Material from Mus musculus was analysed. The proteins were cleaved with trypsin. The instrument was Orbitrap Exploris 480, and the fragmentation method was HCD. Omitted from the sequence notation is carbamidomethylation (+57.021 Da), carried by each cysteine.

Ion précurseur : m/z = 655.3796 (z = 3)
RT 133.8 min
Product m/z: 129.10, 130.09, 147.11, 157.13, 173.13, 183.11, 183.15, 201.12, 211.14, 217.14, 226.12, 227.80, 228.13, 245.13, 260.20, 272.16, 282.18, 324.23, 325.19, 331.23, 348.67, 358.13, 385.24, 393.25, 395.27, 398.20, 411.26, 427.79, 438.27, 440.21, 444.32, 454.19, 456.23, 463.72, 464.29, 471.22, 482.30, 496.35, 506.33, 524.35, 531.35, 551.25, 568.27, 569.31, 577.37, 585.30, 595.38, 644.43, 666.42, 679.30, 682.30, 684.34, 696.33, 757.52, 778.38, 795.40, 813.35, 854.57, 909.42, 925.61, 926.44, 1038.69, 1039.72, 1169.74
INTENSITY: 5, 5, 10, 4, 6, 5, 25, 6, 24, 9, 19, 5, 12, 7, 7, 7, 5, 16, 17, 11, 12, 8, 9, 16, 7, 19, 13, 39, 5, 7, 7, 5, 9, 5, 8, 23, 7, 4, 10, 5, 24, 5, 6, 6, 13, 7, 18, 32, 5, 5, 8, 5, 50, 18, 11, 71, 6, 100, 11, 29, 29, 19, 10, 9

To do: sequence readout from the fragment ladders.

Precursor m/z 655.3796, charge 3+, neutral mass 1963.117 Da.

Beginning at water plus a proton (19.018), read the y ions from the C-terminus:
y1 147.11: +128.09 = K
y2 260.20: +113.09 = L/I
y3 331.23: +71.03 = A
y4 444.32: +113.09 = L/I
y5 531.35: +87.03 = S
y6 644.43: +113.08 = L/I
y7 757.52: +113.09 = L/I
y8 854.57: +97.05 = P
y9 925.61: +71.04 = A
y10 1038.69: +113.08 = L/I
y11 1169.74: +131.05 = M
From: last y ion; to: whole peptide (MH+); difference: 794.38 = an unread stretch

In the b series, reading runs from the N-terminus and begins at a proton (1.007):
b2 228.13: +227.12 = a gap that fits A + R, or L/I + N, or Q + V (order open)
b4 471.22: +243.09 = a gap that fits D + Q, or E + N, or G + W (order open)
b5 568.27: +97.05 = P
b6 696.33: +128.06 = Q
b7 795.40: +99.07 = V
b8 926.44: +131.04 = M

Combined: {227.12}{243.09}PQVMLAPLLSLALK. These steps give only the mass of each gap. I and L are not distinguished.

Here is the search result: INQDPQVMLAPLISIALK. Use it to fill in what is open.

IN accounts for the 227.12 gap (calc. 227.127).
QD accounts for the 243.09 gap (calc. 243.086).
Calculated mass 1963.118 Da; observed 1963.117 Da.

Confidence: 0.99
Annotation:
y1	147.11
y2	260.20
y3	331.23
y4	444.32
y5	531.35
y6	644.43
y7	757.52
y8	854.57
y8^2+	427.79
y9	925.61
y10	1038.69
y11	1169.74
b2	228.13
b4	471.22
b5	568.27
b6	696.33
b7	795.40
b8	926.44
y1-H2O	129.10
y1-NH3	130.09
b4-NH3	454.19
b5-NH3	551.25
b6-NH3	679.30
b7-NH3	778.38
b8-NH3	909.42
internal-IS-CO	173.13
internal-IS-H2O	183.11
internal-PL-CO	183.15
internal-IS	201.12
internal-PL	211.14
internal-ML-CO	217.14
internal-PQ	226.12
internal-ML	245.13
internal-SIA	272.16
internal-LAP	282.18
internal-PLI	324.23
internal-PQV	325.19
internal-NQD	358.13
internal-ISIA	385.24
internal-LAPL	395.27
internal-PLIS	411.26
internal-DPQV	440.21
internal-PQVM	456.23
internal-PQVML	569.31
internal-PLISIA	595.38